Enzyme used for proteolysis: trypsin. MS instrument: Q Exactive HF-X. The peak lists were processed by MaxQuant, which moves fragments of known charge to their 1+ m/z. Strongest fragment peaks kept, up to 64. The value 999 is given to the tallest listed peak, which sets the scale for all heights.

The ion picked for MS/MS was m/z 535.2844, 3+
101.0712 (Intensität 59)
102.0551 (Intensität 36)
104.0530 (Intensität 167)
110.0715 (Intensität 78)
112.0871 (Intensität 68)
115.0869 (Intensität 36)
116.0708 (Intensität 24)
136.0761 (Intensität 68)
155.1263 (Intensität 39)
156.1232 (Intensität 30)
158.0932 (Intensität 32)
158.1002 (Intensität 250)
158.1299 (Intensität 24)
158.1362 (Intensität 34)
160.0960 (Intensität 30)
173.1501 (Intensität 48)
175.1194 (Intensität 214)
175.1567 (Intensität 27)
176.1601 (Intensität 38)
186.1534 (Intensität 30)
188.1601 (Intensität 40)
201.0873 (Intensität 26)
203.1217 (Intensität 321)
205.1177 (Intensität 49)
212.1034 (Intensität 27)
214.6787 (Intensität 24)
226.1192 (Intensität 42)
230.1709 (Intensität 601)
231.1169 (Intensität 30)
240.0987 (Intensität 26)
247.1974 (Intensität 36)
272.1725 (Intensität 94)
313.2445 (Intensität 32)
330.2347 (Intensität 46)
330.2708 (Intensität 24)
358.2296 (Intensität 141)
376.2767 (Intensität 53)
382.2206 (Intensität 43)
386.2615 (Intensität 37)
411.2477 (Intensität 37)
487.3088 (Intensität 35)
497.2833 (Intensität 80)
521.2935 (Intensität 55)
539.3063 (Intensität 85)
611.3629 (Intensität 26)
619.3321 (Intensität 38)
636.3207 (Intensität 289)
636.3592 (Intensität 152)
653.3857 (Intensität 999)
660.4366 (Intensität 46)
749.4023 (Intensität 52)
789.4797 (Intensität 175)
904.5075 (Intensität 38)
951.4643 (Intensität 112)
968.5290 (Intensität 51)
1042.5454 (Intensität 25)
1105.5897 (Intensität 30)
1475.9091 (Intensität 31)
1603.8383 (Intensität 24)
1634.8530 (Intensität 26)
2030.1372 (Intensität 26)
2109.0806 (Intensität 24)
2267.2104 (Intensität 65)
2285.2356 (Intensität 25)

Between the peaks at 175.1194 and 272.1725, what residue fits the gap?
Observed 97.0531, residue mass 97.0528, matched to proline (P).

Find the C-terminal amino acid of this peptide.
Residue: arginine (R).

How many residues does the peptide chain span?
It has 11 residues.

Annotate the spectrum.
mz,ion
653.39,y5
230.17,intact tag
636.32,b3
175.12,y1
636.36,y5-NH3
358.23,b1
951.46,b6
272.17,y2
539.31,y4-NH3
112.09,imm. R-NH3
136.08,imm. Y
101.07,imm. Q
521.29,b2
749.40,b4
968.53,y8
330.23,a1
382.22,int(PQR)
226.12,int(PQ)
411.25,y3-NH3
158.09,y1-NH3
1603.84,prec

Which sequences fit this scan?
1. (tmt)-QYDISDPQRPR, almost certain, 99%